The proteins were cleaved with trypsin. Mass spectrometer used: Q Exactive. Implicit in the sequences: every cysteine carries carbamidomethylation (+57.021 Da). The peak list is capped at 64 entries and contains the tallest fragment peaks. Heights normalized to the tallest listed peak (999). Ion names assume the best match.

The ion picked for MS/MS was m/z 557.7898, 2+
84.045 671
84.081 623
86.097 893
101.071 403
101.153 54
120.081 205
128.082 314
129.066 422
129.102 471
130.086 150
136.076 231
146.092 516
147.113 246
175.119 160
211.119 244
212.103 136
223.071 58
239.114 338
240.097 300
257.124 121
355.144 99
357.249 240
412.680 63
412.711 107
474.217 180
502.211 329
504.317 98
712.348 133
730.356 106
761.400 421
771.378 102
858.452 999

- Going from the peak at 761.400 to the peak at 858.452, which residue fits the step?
  The difference is 97.052, which corresponds to proline (P), residue mass 97.053.

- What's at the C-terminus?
  K = lysine.

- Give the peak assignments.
  858.452 y7, 86.097 Imm-L/I, 84.045 Imm-Q-NH3, 84.081 Imm-K-NH3, 129.102 y1-H2O, 761.400 y6, 101.071 a1, 239.114 b2-H2O, 502.211 int. PPCF, 240.097 b2-NH3, 147.113 y1, 357.249 y3, 120.081 Imm-F, 130.086 y1-NH3, 712.348 int. PPCFPL, 257.124 b2, 355.144 int. PPC, 504.317 y4

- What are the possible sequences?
  QQPPCFPLK
Chance of being right: 0.99

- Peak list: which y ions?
  y1, y3, y4, y6 and y7.

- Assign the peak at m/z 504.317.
  m/z 504.317: y4, the last 4 residues (FPLK), charge 1+.

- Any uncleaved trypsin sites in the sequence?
  Missed sites: 0.